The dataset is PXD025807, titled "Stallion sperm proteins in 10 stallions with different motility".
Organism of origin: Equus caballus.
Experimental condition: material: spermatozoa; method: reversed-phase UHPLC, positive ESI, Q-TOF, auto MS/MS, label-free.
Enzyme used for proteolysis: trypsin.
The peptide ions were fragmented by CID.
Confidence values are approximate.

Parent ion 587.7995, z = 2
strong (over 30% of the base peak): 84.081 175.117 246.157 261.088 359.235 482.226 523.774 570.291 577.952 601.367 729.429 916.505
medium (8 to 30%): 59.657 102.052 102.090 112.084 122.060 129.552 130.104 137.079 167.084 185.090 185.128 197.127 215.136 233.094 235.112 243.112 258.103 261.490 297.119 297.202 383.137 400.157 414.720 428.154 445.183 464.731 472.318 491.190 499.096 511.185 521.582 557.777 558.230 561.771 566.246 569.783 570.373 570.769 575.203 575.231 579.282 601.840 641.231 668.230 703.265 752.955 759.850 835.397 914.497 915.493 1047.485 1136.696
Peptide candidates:
#1 EMANQEILAR	99%
Error: +2.8 ppm
Protein match: EF-hand calcium-binding domain-containing protein 6 (EFCAB6, A0A9L0TRB5)
Protein's organism: Equus caballus
Stretches of unproven order: E1-M2, A3-N4
Identified fragments: 112.084 (immonium R-17), 175.117 (y1), 233.094 (a2), 246.157 (y2), 261.088 (b2), 359.235 (y3), 428.154 (b4-18), 445.183 (int. MANQ), 472.318 (y4), 579.282 (precursor-17^2+), 601.367 (y5), 703.265 (b6), 729.429 (y6), 914.497 (y8)